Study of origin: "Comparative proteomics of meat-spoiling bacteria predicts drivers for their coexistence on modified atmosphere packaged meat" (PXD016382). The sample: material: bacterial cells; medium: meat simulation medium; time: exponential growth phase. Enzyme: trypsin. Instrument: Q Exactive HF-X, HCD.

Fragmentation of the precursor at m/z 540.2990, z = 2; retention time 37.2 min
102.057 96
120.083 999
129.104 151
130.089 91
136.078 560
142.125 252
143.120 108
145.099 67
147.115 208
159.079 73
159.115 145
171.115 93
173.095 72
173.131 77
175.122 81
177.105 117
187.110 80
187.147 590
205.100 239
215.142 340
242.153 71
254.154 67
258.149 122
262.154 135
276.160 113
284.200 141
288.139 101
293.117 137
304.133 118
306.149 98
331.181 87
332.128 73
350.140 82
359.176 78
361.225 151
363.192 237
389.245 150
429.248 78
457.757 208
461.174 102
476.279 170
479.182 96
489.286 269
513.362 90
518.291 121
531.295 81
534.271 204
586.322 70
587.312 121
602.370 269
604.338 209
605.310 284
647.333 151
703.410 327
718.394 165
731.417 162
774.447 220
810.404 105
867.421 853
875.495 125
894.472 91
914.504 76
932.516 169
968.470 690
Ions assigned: y1 = 147.12 | y2 = 276.16 | y3 = 363.19 | y4 = 476.28 | y5 = 604.34 | y6 = 703.41 | y7 = 774.45 | y8 = 875.50 | y9 = 932.52 | b2 = 205.10 | b3 = 306.15 | y1-H2O = 129.10 | y1-NH3 = 130.09 | y2-H2O = 258.15 | y5-H2O = 586.32 | y5-NH3 = 587.31 | y8-H2O 2+ = 429.25 | y9-H2O = 914.50 | y9-H2O 2+ = 457.76 | b3-H2O = 288.14 | b4-H2O = 359.18 | a2 = 177.11 | precursor-H2O 2+ = 531.30 | imm(E) = 102.06 | imm(F) = 120.08
Rank 1: FGTAVQISEK, probability 0.99
PTMs: none; Chemical formula: C48H78N12O16; Precursor error: +16.3 ppm; Explained intensity: 38%; Bonds covered: 9 of 9; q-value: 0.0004